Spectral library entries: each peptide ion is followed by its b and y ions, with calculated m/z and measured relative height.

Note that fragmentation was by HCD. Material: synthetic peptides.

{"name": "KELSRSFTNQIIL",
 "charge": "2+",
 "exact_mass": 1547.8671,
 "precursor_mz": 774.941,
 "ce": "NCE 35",
 "mass_to_charge": [132.102, 245.186, 258.145, 371.229, 475.259, 532.280, 596.309, 614.362, 652.852, 701.394, 709.394, 848.462, 949.510, 1063.553, 1178.653, 1191.612, 1291.737, 1304.696, 1420.779],
 "rel": [0.02, 0.17, 0.04, 0.04, 0.05, 0.31, 1.00, 0.05, 0.26, 0.03, 0.04, 0.05, 0.05, 0.26, 0.02, 0.25, 0.02, 0.07, 0.01],
 "label": ["y1", "y2", "b2", "b3", "b8^2+", "b9^2+", "b10^2+", "b5", "b11^2+", "b6", "b12^2+", "b7", "b8", "b9", "y10", "b10", "y11", "b11", "y12"]}

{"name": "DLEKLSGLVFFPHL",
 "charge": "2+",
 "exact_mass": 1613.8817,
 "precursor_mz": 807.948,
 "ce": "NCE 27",
 "mass_to_charge": [132.102, 229.118, 269.161, 358.161, 366.214, 486.256, 513.282, 551.811, 599.340, 625.345, 629.371, 660.350, 686.372, 693.893, 742.401, 743.393, 750.435, 759.419, 856.477, 872.503, 929.524, 955.546, 1016.556, 1102.614, 1129.641, 1249.683, 1257.735, 1346.735, 1386.778],
 "rel": [0.01, 0.13, 0.23, 0.16, 1.00, 0.12, 0.25, 0.02, 0.34, 0.01, 0.26, 0.26, 0.15, 0.16, 0.29, 0.04, 0.12, 0.18, 0.12, 0.05, 0.20, 0.14, 0.42, 0.15, 0.25, 0.20, 0.04, 0.02, 0.01],
 "label": ["y1", "b2", "y2", "b3", "y3", "b4", "y4", "b10^2+", "b5", "b11^2+", "y11^2+", "y5", "b6", "y12^2+", "b13^2+", "b7", "y13^2+", "y6", "b8", "y7", "y8", "b9", "y9", "b10", "y10", "b11", "y11", "b12", "y12"]}

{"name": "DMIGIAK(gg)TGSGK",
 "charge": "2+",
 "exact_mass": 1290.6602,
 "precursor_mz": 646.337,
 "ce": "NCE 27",
 "mass_to_charge": [147.113, 204.134, 247.075, 291.166, 348.188, 360.159, 417.180, 438.251, 449.235, 466.762, 523.304, 530.264, 544.774, 588.824, 601.301, 691.373, 762.410, 843.439, 875.495, 932.516, 944.487, 1045.600, 1088.541],
 "rel": [0.05, 0.03, 0.45, 0.03, 0.08, 0.12, 0.29, 0.02, 0.14, 0.10, 0.34, 0.06, 0.01, 0.05, 0.05, 0.20, 0.60, 0.04, 0.16, 1.00, 0.02, 0.17, 0.02],
 "label": ["y1", "y2", "b2", "y3", "y4", "b3", "b4", "y8^2+", "y5", "y9^2+", "y10^2+", "b5", "b10^2+", "y11^2+", "b6", "y6", "y7", "b7", "y8", "y9", "b8", "y10", "b10"]}

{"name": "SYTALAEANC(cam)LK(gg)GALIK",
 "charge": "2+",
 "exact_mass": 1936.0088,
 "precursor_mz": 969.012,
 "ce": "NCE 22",
 "mass_to_charge": [147.113, 260.197, 373.281, 423.187, 501.340, 536.271, 607.309, 701.380, 736.351, 743.477, 757.922, 793.440, 807.388, 839.417, 843.964, 856.561, 895.959, 921.431, 1016.592, 1081.462, 1130.635, 1201.672, 1330.715, 1401.752, 1436.684, 1514.836, 1564.742, 1677.827],
 "rel": [0.17, 0.22, 0.27, 0.23, 0.68, 0.38, 0.35, 0.16, 0.25, 0.25, 0.19, 0.23, 0.17, 0.12, 0.54, 0.20, 0.20, 0.16, 0.21, 0.15, 0.69, 0.70, 0.92, 1.00, 0.38, 0.22, 0.17, 0.19],
 "label": ["y1", "y2", "y3", "b4", "y5", "b5", "b6", "y12^2+", "b7", "y6", "y13^2+", "y14^2+", "b8", "b15^2+", "y15^2+", "y7", "b16^2+", "b9", "y8", "b10", "y9", "y10", "y11", "y12", "b12", "y13", "b14", "b15"]}

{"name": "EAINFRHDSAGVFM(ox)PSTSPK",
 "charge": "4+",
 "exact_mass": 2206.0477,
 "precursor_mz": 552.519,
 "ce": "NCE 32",
 "mass_to_charge": [147.113, 201.087, 244.166, 308.669, 331.198, 382.186, 432.245, 519.277, 535.754, 571.273, 599.784, 616.330, 649.318, 722.852, 731.383, 763.365, 796.370, 868.442, 1198.560, 1297.628],
 "rel": [0.03, 0.04, 0.17, 0.13, 0.06, 0.02, 0.07, 0.10, 0.06, 0.05, 0.78, 1.00, 0.78, 0.30, 0.01, 0.04, 0.02, 0.02, 0.04, 0.03],
 "label": ["y1", "b2", "y2", "y6^2+", "y3", "y7^2+", "y4", "y5", "b9^2+", "b10^2+", "b11^2+", "y6", "b12^2+", "b13^2+", "b6", "y7", "b14^2+", "b7", "b11", "b12"]}

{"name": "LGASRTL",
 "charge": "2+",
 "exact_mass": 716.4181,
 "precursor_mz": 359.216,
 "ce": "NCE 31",
 "mass_to_charge": [132.102, 171.113, 233.150, 389.251, 476.283, 547.320, 586.331, 604.341],
 "rel": [0.01, 0.08, 0.02, 0.02, 0.10, 0.21, 0.04, 1.00],
 "label": ["y1", "b2", "y2", "y3", "y4", "y5", "b6", "y6"]}

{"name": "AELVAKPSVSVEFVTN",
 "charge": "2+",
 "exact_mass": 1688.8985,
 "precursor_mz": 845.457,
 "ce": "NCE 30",
 "mass_to_charge": [133.061, 201.087, 234.108, 314.171, 333.177, 413.239, 480.245, 484.277, 491.782, 541.316, 605.838, 609.288, 612.372, 679.372, 779.430, 795.388, 796.456, 895.525, 982.557, 1078.542, 1081.625, 1206.636, 1210.668, 1277.674, 1357.736, 1456.805],
 "rel": [0.28, 0.35, 1.00, 0.53, 0.12, 0.29, 0.04, 0.28, 0.08, 0.06, 0.34, 0.02, 0.10, 0.06, 0.11, 0.02, 0.02, 0.15, 0.16, 0.03, 0.17, 0.03, 0.56, 0.03, 0.21, 0.15],
 "label": ["y1", "b2", "y2", "b3", "y3", "b4", "y4", "b5", "b10^2+", "b11^2+", "b12^2+", "y5", "b6", "b13^2+", "b15^2+", "y7", "b8", "b9", "b10", "y10", "b11", "y11", "b12", "y12", "b13", "b14"]}

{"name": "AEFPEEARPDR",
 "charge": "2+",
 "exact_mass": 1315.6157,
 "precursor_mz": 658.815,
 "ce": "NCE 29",
 "mass_to_charge": [175.119, 201.087, 307.672, 348.155, 372.193, 387.199, 485.241, 558.775, 614.337, 623.297, 703.293, 743.379, 872.422, 930.432, 969.475, 1142.511],
 "rel": [0.38, 0.21, 0.10, 0.04, 0.12, 0.11, 0.46, 1.00, 0.07, 0.06, 0.02, 0.02, 0.01, 0.07, 0.08, 0.28],
 "label": ["y1", "b2", "y5^2+", "b3", "y6^2+", "y3", "y8^2+", "y9^2+", "y5", "y10^2+", "b6", "y6", "y7", "b8", "y8", "b10"]}

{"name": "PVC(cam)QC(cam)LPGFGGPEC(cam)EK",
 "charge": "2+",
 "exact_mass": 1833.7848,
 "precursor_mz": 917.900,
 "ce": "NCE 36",
 "mass_to_charge": [147.113, 197.128, 357.159, 436.186, 485.218, 645.248, 662.281, 719.303, 758.332, 776.324, 923.393, 980.414, 1059.475, 1077.467, 1190.551, 1350.582],
 "rel": [0.07, 0.16, 0.27, 0.14, 0.11, 0.10, 0.19, 0.13, 0.02, 0.30, 0.12, 0.17, 0.08, 1.00, 0.07, 0.06],
 "label": ["y1", "b2", "b3", "y3", "b4", "b5", "y5", "y6", "b6", "y7", "y8", "y9", "b9", "y10", "y11", "y12"]}

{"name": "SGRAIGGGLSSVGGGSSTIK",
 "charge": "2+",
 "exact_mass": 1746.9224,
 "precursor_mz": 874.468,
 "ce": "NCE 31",
 "mass_to_charge": [147.113, 260.197, 361.245, 448.277, 485.283, 706.373, 769.432, 856.464, 943.496, 1042.564, 1099.585, 1213.628, 1263.654, 1300.660, 1488.740],
 "rel": [0.80, 0.40, 0.20, 0.20, 0.40, 0.60, 0.40, 1.00, 0.40, 0.80, 0.40, 0.20, 0.20, 0.20, 0.40],
 "label": ["y1", "y2", "y3", "y4", "b5", "y8", "b9", "b10", "b11", "b12", "b13", "b15", "y15", "b16", "b18"]}

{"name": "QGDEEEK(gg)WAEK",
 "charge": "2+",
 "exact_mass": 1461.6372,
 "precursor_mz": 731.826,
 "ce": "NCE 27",
 "mass_to_charge": [147.113, 186.087, 276.155, 301.114, 347.193, 533.272, 581.772, 639.286, 667.797, 775.410, 904.452, 930.380, 1033.495, 1116.459, 1162.537, 1277.564, 1316.539, 1334.586],
 "rel": [0.67, 0.17, 0.70, 0.13, 0.87, 1.00, 0.13, 0.19, 0.18, 0.79, 0.95, 0.09, 0.60, 0.12, 0.24, 0.24, 0.11, 0.22],
 "label": ["y1", "b2", "y2", "b3", "y3", "y4", "y8^2+", "y9^2+", "y10^2+", "y5", "y6", "b7", "y7", "b8", "y8", "y9", "b10", "y10"]}

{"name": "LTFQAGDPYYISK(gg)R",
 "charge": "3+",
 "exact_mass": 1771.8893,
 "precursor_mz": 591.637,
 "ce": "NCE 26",
 "mass_to_charge": [175.119, 215.139, 252.648, 309.190, 362.207, 390.722, 417.257, 472.253, 490.266, 504.289, 520.780, 561.303, 578.293, 606.804, 617.373, 642.323, 706.352, 733.352, 779.886, 780.436, 830.404, 943.500, 993.468, 1040.552, 1155.579, 1156.531, 1212.601, 1283.638],
 "rel": [0.06, 0.22, 0.01, 0.14, 0.02, 0.20, 0.09, 0.03, 0.08, 0.96, 0.57, 0.07, 0.03, 0.07, 1.00, 0.21, 0.11, 0.29, 0.25, 0.84, 0.15, 0.09, 0.29, 0.18, 0.01, 0.08, 0.04, 0.06],
 "label": ["y1", "b2", "y3^2+", "y4^2+", "b3", "y5^2+", "y2", "y6^2+", "b4", "y3", "y7^2+", "b5", "y8^2+", "y9^2+", "y4", "y10^2+", "y11^2+", "b7", "y12^2+", "y5", "b8", "y6", "b9", "y7", "y8", "b10", "y9", "y10"]}

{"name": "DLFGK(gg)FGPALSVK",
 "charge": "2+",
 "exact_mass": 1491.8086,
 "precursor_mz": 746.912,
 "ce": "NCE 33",
 "mass_to_charge": [147.113, 229.118, 246.181, 333.213, 376.187, 433.208, 446.297, 517.334, 530.811, 559.322, 614.387, 632.856, 671.409, 675.346, 689.398, 818.477, 822.414, 879.436, 1047.526, 1060.615, 1117.636, 1160.610, 1247.642, 1264.705],
 "rel": [0.15, 0.34, 0.09, 0.29, 0.09, 0.05, 0.10, 0.01, 0.14, 0.11, 0.24, 0.30, 0.74, 0.11, 0.03, 1.00, 0.06, 0.02, 0.02, 0.15, 0.51, 0.03, 0.02, 0.14],
 "label": ["y1", "b2", "y2", "y3", "b3", "b4", "y4", "y5", "y9^2+", "y10^2+", "y6", "y11^2+", "y7", "b5", "y12^2+", "y8", "b6", "b7", "b9", "y9", "y10", "b10", "b11", "y11"]}